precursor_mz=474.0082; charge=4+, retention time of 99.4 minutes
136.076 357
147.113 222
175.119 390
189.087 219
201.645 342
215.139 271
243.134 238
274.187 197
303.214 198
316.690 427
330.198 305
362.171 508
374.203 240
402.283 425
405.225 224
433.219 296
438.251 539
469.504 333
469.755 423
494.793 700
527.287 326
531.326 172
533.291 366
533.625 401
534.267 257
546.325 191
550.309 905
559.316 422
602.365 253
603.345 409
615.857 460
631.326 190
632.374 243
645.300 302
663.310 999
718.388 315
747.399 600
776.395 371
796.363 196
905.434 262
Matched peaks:
147.113 y1 +K
303.214 y2 +R
402.283 y3 +V
201.645 y3++
531.326 y4 +E
632.374 y5 +T
316.690 y5++
747.399 y6 +D
374.203 y6++
438.251 y7++ +K
494.793 y8++ +L
330.198 y8+++
559.316 y9++ +E
615.857 y10++ +L
533.291 y13+++ +HTE
433.219 b4
534.267 b5 +T
663.310 b6 +E
776.395 b7 +L
905.434 b8 +E
631.326 b11++ +LKD
550.309 y9-H2O++
645.300 b6-H2O
405.225 a4
469.504 parent-H2O++++
469.755 parent-NH3++++
215.139 int EL-CO
243.134 int EL
533.625 y13+++ isotope
Match: (-17.03)-QAIHTELELKDTEVRK [confident]
Mods: cyclisation to pyroglutamate on the N-terminus
Calculated monoisotopic mass: 1892.0003 Da
Precursor error: +1.8 ppm
Intensity explained: 77%
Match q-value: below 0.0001
Observed mass: 1892.004 Da

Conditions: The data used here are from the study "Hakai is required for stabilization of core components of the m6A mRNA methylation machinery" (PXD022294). The origin of the sample is Drosophila melanogaster. Experimental condition: strain: S2R+; material: cells; genotype: control knockdown (lacZ dsRNA). Protease used: trypsin. Mass spectrometer: Q Exactive Plus. Fragmentation method: HCD.